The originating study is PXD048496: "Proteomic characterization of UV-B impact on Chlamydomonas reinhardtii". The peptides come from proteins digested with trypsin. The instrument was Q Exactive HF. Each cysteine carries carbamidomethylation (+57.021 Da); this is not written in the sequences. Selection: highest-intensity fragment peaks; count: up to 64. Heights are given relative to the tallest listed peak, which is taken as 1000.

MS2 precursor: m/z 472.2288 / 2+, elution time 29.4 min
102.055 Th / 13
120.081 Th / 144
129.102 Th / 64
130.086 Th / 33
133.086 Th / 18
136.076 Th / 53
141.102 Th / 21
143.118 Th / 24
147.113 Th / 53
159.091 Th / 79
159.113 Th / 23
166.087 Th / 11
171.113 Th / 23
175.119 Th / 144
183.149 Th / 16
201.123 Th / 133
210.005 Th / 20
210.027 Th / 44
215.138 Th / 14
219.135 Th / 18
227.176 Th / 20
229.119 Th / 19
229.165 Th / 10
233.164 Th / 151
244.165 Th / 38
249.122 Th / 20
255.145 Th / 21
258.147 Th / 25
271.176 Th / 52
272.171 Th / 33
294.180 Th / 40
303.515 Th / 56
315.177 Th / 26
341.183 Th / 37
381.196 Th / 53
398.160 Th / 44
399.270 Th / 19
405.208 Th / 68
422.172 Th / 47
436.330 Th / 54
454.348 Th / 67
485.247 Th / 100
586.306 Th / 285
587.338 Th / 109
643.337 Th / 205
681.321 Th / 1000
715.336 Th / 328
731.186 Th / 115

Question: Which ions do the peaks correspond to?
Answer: y1 +R = 175.119, y3 +FY = 485.247, y4 +T = 586.306, y5 +E = 715.336, b2 +DL = 229.119, a2 = 201.123, imm(E) = 102.055, imm(F) = 120.081, imm(Y) = 136.076

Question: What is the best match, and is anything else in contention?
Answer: DLETFYR
Conf.: 0.90

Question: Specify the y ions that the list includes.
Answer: y1, y3, y4 and y5.

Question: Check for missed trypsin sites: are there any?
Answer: Missed cleavages: none.

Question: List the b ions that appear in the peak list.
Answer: b2.

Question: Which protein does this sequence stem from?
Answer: Intraflagellar transport protein 22 (FAP9, A8HME3), residues 98 to 104.